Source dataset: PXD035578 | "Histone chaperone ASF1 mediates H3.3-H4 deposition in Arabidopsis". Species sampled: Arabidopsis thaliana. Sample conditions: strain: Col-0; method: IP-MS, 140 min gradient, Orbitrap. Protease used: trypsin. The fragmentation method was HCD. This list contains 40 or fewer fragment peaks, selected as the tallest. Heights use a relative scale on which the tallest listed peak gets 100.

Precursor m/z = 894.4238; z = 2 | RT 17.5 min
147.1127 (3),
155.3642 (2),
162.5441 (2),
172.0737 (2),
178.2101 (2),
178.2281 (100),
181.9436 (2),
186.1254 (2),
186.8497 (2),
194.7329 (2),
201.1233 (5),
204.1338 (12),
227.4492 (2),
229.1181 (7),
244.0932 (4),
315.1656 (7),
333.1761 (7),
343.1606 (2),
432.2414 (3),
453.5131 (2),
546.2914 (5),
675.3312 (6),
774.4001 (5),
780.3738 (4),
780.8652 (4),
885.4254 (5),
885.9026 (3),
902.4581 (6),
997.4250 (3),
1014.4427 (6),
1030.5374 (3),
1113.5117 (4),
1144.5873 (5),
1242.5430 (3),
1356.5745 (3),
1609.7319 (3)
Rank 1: VENGDENKQVENVEGK
Chance of being right: 99%
Modified residues: none; Formula: C72H118N22O31; Calculated mass: 1786.8333 Da; Precursor error: -0.2 ppm; Explained intensity: 46%; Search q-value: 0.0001
Fragment annotation:
147.1127 → y1
186.1254 → y2-18
201.1233 → a2
204.1338 → y2
229.1181 → b2
244.0932 → internal EN
315.1656 → a3
333.1761 → y3
343.1606 → b3
432.2414 → y4
546.2914 → y5
675.3312 → y6
774.4001 → y7
780.3738 → y14^2
885.4254 → precursor-18^2
885.9026 → precursor-17^2
902.4581 → y8
997.4250 → b9-17
1014.4427 → b9
1030.5374 → y9
1113.5117 → b10
1144.5873 → y10
1242.5430 → b11